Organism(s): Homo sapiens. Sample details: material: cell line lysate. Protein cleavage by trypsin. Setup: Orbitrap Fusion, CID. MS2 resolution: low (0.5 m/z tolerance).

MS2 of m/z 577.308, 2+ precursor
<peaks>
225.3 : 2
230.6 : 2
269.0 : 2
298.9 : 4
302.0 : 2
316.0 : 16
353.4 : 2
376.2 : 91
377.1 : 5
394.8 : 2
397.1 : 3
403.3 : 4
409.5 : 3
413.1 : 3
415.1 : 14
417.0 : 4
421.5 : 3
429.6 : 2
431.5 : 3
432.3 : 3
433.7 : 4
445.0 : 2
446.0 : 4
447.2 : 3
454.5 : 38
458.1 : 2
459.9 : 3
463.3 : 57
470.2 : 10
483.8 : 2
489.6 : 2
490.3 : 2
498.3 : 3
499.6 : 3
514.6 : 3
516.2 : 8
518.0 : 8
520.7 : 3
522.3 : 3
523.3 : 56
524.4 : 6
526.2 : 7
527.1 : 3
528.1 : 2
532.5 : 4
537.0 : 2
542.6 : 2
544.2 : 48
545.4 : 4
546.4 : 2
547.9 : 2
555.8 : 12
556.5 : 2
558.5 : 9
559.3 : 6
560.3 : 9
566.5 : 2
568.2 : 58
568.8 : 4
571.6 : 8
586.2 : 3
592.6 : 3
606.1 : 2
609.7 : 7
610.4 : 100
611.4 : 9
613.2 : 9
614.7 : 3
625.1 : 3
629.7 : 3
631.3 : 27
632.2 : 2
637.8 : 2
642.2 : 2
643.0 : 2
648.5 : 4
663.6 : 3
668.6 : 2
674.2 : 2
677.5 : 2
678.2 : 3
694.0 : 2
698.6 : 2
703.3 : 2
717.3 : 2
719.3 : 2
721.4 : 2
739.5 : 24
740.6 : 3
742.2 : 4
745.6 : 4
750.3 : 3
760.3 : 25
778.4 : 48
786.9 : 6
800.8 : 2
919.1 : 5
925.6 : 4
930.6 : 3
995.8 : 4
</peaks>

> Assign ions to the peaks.
376.2 = y1 +K[TMT6plex] | 523.3 = y2 +F | 610.4 = y3 +S | 739.5 = y4 +E | 925.6 = y5 +W | 463.3 = y5 2+ | 415.1 = b3 +LDW | 544.2 = b4 +E | 631.3 = b5 +S | 778.4 = b6 +F | 397.1 = b3-H2O | 526.2 = b4-H2O | 613.2 = b5-H2O | 760.3 = b6-H2O | 516.2 = a4 | 750.3 = a6 | 568.2 = precursor-H2O 2+ | 377.1 = y1 isotope | 524.4 = y2 isotope | 527.1 = b4-H2O isotope | 611.4 = y3 isotope | 632.2 = b5 isotope | 740.6 = y4 isotope

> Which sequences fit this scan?
LDWESFK[TMT6plex], 99%

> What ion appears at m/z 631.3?
m/z 631.3 is labelled b5, which refers to the first 5 residues (LDWES), charge 1+.